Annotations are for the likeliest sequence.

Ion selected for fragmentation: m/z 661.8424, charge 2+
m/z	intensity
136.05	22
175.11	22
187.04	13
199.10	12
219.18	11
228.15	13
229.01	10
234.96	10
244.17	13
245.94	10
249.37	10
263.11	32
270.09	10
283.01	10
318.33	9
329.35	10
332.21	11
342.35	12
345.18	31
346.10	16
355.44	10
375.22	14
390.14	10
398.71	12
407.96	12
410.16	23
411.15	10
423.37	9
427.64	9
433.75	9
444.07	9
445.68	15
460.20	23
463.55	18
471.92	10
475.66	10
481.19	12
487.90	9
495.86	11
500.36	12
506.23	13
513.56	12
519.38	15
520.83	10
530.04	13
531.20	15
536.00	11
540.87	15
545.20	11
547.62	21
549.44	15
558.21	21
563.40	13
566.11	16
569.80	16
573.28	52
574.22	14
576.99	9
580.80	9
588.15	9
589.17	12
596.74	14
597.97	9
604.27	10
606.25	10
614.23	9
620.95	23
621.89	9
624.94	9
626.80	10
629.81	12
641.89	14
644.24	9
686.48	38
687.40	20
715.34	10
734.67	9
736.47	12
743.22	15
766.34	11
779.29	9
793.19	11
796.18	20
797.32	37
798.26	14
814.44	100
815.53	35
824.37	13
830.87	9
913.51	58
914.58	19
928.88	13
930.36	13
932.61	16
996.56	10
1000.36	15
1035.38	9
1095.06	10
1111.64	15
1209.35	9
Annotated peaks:
y1 +R	175.11
y3 +VA	345.18
y4 +D	460.20
y5 +I	573.28
y6 +L	686.48
y7 +Q	814.44
y8 +V	913.51
b2 +FD	263.11
b3 +M[Oxidation]	410.16
y2-H2O	228.15
a4	481.19
y5 13C	574.22
y6 13C	687.40
y7 13C	815.53
y8 13C	914.58
Interpretation: FDM[Oxidation]VQLIDVAR
Estimated confidence: high
Also possible: none found
Mods: oxidation on M3
Molecular formula: C58H95N15O18S
Theoretical neutral mass: 1321.6700 Da
Share of listed intensity explained: 32%
Bonds covered: 8 of 10
Measured neutral mass: 1321.670 Da
Stretches of unproven order: F1-D2, V9-A10

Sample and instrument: Species listed for the study: Rattus norvegicus and Mus musculus. Fragment m/z values are accurate only to about 0.5.